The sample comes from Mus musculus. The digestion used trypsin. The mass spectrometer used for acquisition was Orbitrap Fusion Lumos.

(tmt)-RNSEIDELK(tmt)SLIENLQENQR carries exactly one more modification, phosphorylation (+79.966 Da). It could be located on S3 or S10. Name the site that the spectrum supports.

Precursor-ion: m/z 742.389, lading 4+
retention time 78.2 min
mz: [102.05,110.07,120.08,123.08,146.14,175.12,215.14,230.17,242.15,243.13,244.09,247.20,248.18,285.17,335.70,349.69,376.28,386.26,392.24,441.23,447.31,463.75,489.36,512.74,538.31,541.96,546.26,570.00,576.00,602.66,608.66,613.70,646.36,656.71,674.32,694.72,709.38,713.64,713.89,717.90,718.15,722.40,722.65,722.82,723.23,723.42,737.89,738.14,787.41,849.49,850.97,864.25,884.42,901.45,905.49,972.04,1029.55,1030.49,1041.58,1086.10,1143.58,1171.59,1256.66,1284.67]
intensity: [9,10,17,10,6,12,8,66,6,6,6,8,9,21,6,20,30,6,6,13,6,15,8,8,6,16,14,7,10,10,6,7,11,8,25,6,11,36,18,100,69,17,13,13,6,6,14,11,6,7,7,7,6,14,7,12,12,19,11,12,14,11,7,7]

The modification lies on S3, hence (tmt)-RNS(ph)EIDELK(tmt)SLIENLQENQR. b9 3+ at 541.96, y14 2+ at 972.04 and y15 2+ at 1029.55: consistent with S3, not with S10.

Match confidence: 99%
Assignments:
m/z 175.12: y1
m/z 546.26: y4
m/z 674.32: y5
m/z 787.41: y6
m/z 901.45: y7
m/z 1030.49: y8
m/z 1143.58: y9
m/z 1256.66: y10
m/z 850.97: y12 2+
m/z 972.04: y14 2+
m/z 1029.55: y15 2+
m/z 1086.10: y16 2+
m/z 512.74: b6 2+
m/z 541.96: b9 3+
m/z 608.66: b11 3+
m/z 646.36: b12 3+
m/z 884.42: y7-NH3
m/z 242.15: b2-NH3 2+
m/z 285.17: b3-H3PO4 2+
m/z 349.69: b4-H3PO4 2+
m/z 463.75: b6-H3PO4 2+
m/z 1041.58: b14-H3PO4 2+
m/z 717.90: prec-H3PO4 4+
m/z 737.89: prec-H2O 4+
m/z 738.14: prec-NH3 4+
m/z 215.14: int(EI-CO)
m/z 243.13: int(EI)
m/z 244.09: int(EN)
m/z 102.05: imm(E)
m/z 230.17: intact tag
m/z 718.15: prec-H3PO4 4+ isotope